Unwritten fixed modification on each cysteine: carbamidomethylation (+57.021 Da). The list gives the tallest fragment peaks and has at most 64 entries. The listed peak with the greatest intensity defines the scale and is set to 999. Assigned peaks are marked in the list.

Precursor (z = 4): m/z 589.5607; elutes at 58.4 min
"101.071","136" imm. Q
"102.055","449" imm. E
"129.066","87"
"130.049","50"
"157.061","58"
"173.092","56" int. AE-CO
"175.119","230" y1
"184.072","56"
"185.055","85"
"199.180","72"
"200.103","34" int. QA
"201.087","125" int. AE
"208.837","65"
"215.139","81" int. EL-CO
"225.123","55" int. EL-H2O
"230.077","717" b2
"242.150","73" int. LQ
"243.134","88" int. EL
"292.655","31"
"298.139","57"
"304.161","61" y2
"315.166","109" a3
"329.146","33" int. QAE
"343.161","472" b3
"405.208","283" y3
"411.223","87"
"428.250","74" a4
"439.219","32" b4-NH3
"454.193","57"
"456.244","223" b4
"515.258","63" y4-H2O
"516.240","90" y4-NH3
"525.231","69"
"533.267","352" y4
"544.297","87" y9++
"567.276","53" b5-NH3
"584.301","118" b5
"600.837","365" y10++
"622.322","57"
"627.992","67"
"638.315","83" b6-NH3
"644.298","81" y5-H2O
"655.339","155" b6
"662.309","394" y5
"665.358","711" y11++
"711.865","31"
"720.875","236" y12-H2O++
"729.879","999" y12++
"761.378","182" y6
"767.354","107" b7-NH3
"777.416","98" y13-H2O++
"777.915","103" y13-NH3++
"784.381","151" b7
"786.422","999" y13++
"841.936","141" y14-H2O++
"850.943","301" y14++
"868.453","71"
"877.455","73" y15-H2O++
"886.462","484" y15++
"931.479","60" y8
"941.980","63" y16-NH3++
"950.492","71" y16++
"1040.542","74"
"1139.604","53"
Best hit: NN(deam)LLQAELEELRAVVEQTER
Reliability: 0.60
Alternative assignments: N(deam)NLLQAELEELRAVVEQTER (confidence 0.35)
The peaks do not settle the modification site.
Neutral mass: 2354.214 Da

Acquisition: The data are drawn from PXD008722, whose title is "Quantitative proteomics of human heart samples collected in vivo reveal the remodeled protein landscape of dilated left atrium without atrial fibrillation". Sample from Homo sapiens. Recorded for this sample: material: right atrium biopsy; clinical group: mitral valve regurgitation; fraction: 8. Digestion of the proteins employed trypsin. The peptide ions were fragmented by HCD; the mass spectrometer was Q Exactive.